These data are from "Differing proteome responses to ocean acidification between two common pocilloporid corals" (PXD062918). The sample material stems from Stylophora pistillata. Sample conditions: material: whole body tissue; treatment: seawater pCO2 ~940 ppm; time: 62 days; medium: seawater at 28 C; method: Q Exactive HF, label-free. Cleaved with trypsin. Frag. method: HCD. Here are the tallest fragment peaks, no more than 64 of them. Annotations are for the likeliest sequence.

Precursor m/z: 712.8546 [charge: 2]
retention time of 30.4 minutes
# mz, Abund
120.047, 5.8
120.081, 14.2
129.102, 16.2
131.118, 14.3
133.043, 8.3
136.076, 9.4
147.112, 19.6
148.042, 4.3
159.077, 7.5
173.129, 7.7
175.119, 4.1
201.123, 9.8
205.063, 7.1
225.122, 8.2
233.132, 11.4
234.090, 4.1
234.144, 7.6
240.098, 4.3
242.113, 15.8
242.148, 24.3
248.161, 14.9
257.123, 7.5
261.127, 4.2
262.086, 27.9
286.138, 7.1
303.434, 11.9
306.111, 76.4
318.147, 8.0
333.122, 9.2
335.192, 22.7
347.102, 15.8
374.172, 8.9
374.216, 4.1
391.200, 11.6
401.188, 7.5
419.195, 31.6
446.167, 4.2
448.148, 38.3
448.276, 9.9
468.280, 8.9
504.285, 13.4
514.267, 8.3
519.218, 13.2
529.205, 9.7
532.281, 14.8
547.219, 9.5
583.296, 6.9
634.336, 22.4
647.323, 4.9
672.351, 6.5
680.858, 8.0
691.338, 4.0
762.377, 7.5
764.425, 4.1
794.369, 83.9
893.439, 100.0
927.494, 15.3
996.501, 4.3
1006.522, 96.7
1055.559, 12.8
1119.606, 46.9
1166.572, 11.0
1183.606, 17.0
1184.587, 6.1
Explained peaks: y1 +K = 147.112; y2 +S = 234.144; y3 +T = 335.192; y4 +I = 448.276; y6 +GE = 634.336; y7 +C(cam) = 794.369; y8 +V = 893.439; y9 +L = 1006.522; y10 +I = 1119.606; b2 +TG = 159.077; b3 +M(ox) = 306.111; b4 +I = 419.195; b5 +L = 532.281; y1-18 = 129.102; b3-64 = 242.113; b4-18 = 401.188; b5-64 = 468.280; b5-18 = 514.267; a4 = 391.200; a5 = 504.285; parent-64^2 = 680.858; internal GM(ox) = 205.063; internal M(ox)I-28 = 233.132; internal M(ox)I = 261.127; internal GM(ox)I = 318.147; internal C(cam)GE = 347.102; internal VC(cam)GE = 446.167; Imm-C(cam) = 133.043
Candidates:
  TGM(ox)ILVC(cam)GEITSK (fairly confident)
Mods: oxidation on M3 and carbamidomethylation on C7
Formula: C59H105N15O21S2
Precursor error: -7.3 ppm
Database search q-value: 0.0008
Protein: S-adenosylmethionine synthase (MAT1A, A0A2B4SXE9)
Residues: 78-90
Measured neutral mass: 1423.695 Da